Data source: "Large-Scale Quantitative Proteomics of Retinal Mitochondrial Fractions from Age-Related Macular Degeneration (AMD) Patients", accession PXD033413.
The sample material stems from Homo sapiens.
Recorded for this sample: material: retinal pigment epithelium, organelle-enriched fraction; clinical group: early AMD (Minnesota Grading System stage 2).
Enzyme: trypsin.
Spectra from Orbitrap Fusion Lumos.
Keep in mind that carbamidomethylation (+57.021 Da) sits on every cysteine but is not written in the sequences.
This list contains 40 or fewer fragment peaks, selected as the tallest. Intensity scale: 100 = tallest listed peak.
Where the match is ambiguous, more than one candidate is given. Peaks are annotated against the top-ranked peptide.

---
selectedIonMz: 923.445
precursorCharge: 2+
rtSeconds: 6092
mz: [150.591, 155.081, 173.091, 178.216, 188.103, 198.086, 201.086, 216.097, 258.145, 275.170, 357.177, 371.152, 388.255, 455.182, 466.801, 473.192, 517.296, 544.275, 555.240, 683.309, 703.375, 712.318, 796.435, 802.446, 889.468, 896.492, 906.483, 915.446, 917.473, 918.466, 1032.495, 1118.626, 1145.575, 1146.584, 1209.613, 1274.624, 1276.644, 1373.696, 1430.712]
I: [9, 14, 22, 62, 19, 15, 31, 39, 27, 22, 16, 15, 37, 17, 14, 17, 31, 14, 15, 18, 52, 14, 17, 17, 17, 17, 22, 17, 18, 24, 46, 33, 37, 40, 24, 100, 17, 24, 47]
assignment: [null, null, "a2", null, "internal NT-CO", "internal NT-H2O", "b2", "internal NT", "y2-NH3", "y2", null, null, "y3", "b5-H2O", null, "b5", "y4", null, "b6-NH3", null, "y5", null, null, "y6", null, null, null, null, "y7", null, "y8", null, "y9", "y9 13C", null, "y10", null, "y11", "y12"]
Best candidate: AENTGVELDDVWELQK
Match confidence: very strong, 99%
Alternatives: none found
Mods: none; Formula: C80H124N20O30; Calculated mass: 1844.8792 Da; Backbone bonds with an ion: 12 of 15; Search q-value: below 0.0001; Precursor neutral mass: 1844.875 Da; Order taken from the database: A1-E2, N3-T4, Q15-K16